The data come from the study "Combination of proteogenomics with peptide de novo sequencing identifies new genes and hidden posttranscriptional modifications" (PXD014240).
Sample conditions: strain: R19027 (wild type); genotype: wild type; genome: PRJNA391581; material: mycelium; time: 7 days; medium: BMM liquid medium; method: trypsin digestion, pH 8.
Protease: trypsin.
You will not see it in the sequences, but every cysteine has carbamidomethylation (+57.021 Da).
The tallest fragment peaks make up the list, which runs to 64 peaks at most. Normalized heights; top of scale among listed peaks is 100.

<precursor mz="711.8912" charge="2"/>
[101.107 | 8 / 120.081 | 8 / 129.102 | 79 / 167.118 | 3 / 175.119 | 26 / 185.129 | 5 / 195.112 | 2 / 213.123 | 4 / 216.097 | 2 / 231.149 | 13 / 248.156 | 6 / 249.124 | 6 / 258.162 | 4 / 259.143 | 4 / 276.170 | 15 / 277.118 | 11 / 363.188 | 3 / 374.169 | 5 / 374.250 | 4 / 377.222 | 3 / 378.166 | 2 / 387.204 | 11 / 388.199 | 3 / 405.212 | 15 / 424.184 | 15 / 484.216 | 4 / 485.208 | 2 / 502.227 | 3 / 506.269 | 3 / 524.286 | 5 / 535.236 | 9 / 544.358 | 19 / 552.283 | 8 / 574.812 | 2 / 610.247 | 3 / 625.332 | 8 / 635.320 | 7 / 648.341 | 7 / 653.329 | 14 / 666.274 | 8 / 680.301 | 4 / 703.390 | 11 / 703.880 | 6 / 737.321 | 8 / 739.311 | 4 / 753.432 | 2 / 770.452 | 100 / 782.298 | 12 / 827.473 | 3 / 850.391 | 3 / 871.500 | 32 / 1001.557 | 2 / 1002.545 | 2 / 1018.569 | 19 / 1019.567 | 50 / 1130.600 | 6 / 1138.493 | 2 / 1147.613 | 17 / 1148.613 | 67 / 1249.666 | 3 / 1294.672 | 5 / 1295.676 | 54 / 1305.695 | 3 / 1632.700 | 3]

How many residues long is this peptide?
Number of residues: 12.

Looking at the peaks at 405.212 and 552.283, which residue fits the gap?
Measured gap 147.071 versus residue mass 147.068: a match to phenylalanine (F).

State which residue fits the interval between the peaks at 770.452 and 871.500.
Taking the difference yields 101.048, in agreement with threonine (T), residue mass 101.048.

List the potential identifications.
KFEFTPEGIAKR
ID confidence: 99%

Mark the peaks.
770.45	y7
871.50	y8
175.12	y1
544.36	y5
1018.57	y9
1147.61	y10
424.18	internal FEF
276.17	b2
405.21	b3
653.33	b5
387.20	b3-H2O
277.12	internal FE
552.28	b4
120.08	Imm-F
625.33	a5
101.11	a1
635.32	b5-H2O
249.12	internal FT
1294.67	y11
185.13	internal IA
524.29	a4
258.16	b2-H2O
374.25	y3
259.14	b2-NH3
377.22	a3
753.43	y7-NH3
378.17	internal EFT
Further peaks fit a co-eluting peptide: QSSAQPPNDADGDIAMGDDTK (3+), giving b2 216.10, y3 363.19, b4 374.17, b5 502.23, y5 535.24, y6 666.27